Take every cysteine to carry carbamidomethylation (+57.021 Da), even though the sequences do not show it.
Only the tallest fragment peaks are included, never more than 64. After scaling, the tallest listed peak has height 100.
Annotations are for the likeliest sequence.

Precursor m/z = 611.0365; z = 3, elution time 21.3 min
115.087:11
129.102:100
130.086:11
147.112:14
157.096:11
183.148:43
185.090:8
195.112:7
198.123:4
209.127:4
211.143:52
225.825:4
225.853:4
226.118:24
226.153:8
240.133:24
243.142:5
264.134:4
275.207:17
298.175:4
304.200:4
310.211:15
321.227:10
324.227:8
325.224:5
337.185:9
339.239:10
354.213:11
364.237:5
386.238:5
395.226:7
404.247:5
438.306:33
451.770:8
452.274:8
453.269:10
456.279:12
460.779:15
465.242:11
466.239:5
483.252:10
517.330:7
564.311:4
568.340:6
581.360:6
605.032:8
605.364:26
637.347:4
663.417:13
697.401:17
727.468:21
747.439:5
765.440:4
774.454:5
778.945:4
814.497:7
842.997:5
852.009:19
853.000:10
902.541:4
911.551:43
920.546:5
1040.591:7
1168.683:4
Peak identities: [(147.11, "y1 +K"), (275.21, "y2 +K"), (404.25, "y3 +E"), (517.33, "y4 +L"), (727.47, "y6 +PL"), (364.24, "y6++"), (814.50, "y7 +S"), (911.55, "y8 +P"), (456.28, "y8++"), (1040.59, "y9 +E"), (1168.68, "y10 +K"), (697.40, "y12++ +PQ"), (852.01, "y15++ +PIV"), (568.34, "y15+++"), (226.15, "b2 +KP"), (339.24, "b3 +I"), (438.31, "b4 +V"), (663.42, "b6 +PQ"), (920.55, "b8 +KE"), (460.78, "b8++"), (778.95, "b14++"), (843.00, "b15++ +K"), (129.10, "y1-H2O"), (130.09, "y1-NH3"), (386.24, "y3-H2O"), (209.13, "b2-NH3"), (321.23, "b3-H2O"), (211.14, "b4-NH3++"), (902.54, "b8-H2O"), (451.77, "b8-H2O++"), (605.03, "precursor-H2O+++"), (605.36, "precursor-NH3+++"), (157.10, "PS-CO internal"), (185.09, "PS internal"), (198.12, "PQ-CO internal"), (226.12, "PQ internal"), (298.18, "SPL internal"), (310.21, "PIV internal"), (324.23, "PLL internal"), (354.21, "PQK internal"), (395.23, "PSPL internal"), (453.27, "PLLE internal"), (483.25, "PQKE internal"), (581.36, "PLLEK internal"), (637.35, "PSPLLE internal"), (452.27, "b8-H2O++ isotope")]
Rank 1: KPIVPQKEPSPLLEKK
ID confidence: 0.99
Not ruled out: none
Calculated monoisotopic mass: 1830.0979 Da; Error: -5.6 ppm; Species: Homo sapiens; Neutral mass: 1830.088 Da

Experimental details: The origin of the sample is Homo sapiens. Recorded for this sample: strain: Expi293F; material: purified recombinant PBAF complex bound to acetylated nucleosome; treatment: DSS cross-linking with ADP-BeF3. Protein cleavage by trypsin. Setup: Q Exactive, HCD.